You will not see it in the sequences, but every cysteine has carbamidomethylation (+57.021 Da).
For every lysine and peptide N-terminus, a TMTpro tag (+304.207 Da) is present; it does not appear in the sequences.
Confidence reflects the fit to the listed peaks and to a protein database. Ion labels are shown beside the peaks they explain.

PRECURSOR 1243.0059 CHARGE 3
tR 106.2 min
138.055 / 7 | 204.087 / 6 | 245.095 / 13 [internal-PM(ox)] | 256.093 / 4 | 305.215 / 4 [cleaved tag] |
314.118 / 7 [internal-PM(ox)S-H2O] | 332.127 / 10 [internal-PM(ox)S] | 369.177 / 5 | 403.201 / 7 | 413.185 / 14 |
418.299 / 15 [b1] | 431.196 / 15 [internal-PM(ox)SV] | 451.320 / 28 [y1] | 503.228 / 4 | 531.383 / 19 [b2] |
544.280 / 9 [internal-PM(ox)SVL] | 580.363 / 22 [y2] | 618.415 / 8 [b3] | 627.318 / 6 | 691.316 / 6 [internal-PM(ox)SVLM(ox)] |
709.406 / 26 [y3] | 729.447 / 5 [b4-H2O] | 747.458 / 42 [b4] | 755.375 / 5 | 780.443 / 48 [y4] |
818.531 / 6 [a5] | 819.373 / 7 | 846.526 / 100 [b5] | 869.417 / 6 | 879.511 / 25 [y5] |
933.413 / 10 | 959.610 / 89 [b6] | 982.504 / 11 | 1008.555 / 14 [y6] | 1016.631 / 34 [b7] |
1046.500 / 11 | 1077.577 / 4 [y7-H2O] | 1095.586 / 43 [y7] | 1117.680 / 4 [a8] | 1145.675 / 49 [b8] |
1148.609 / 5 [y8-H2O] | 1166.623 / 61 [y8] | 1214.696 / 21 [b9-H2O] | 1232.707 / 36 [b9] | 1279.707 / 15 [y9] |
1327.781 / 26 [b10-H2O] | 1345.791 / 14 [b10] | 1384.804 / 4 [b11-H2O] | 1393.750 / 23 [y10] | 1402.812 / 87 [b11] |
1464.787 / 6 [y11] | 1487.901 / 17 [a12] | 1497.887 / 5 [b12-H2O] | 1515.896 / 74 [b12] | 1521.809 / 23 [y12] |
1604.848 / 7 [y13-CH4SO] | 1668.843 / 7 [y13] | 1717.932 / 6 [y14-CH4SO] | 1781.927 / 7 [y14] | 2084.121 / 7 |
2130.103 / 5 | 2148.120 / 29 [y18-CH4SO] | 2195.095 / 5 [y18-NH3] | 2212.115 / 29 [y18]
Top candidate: LISEVIGESLGIPM(ox)SVLM(ox)GANIASEVAEEK
Reliability: 99%
Modified residues: oxidation on M14 and oxidation on M18 | Formula: C150[13C]14H278N34[15N]4O54S2 | Matched intensity: 91% | Bonds covered: 26 of 29 | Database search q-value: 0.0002 | Source protein: Glycerol-3-phosphate dehydrogenase [NAD(+)], cytoplasmic (Gpd1, O35077) | Location: 131-160 | Protein's organism: Rattus norvegicus | Observed mass: 3725.996 Da

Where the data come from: Species sampled: Rattus norvegicus. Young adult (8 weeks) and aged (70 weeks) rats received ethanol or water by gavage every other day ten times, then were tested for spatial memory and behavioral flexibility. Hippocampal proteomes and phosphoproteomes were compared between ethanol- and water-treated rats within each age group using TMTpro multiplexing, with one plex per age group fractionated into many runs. Experimental condition: material: hippocampus; time: aged (70 weeks old at start); tmt mix: ethanol gavage and water gavage rats; fraction: 9. Cleavage enzyme: trypsin. Instrument for these spectra: Q Exactive HF.